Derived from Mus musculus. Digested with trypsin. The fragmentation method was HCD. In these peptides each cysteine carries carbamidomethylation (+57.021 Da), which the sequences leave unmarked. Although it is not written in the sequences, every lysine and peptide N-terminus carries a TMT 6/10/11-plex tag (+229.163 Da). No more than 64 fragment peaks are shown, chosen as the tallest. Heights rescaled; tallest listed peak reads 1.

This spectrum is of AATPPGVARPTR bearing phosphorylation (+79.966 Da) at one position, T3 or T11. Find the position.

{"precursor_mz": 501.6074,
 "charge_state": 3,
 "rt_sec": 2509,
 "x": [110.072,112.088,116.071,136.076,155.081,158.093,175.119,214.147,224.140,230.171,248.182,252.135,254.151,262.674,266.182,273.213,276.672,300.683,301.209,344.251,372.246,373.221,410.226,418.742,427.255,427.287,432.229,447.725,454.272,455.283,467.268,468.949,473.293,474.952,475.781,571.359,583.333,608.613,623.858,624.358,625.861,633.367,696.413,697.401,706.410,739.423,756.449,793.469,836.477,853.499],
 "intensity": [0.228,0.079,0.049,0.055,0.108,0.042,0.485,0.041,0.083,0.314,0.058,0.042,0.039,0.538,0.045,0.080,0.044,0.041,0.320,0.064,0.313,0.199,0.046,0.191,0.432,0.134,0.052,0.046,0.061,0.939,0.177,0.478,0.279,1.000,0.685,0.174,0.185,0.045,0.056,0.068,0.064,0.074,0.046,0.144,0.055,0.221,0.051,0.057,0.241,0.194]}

y3 at 373.221, y8^2 at 427.255 and y9^2 at 475.781: consistent with T3, not with T11. The modification is on T3: AAT(ph)PPGVARPTR.

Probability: 0.99
Annotation: 455.283 (b3-98) | 475.781 (y9^2) | 175.119 (y1) | 468.949 (parent-98^3) | 427.255 (y8^2) | 301.209 (b1) | 230.171 (whole tag) | 372.246 (b2) | 836.477 (y8-17) | 739.423 (y7-17) | 373.221 (y3) | 853.499 (y8) | 418.742 (y8-17^2) | 583.333 (y5-17) | 467.268 (y9-17^2) | 155.081 (internal PG) | 273.213 (a1) | 112.088 (R-17 immonium) | 344.251 (a2) | 706.410 (b6-98) | 756.449 (y7) | 158.093 (y1-17) | 252.135 (internal PPG) | 300.683 (y5^2) | 254.151 (internal PGV)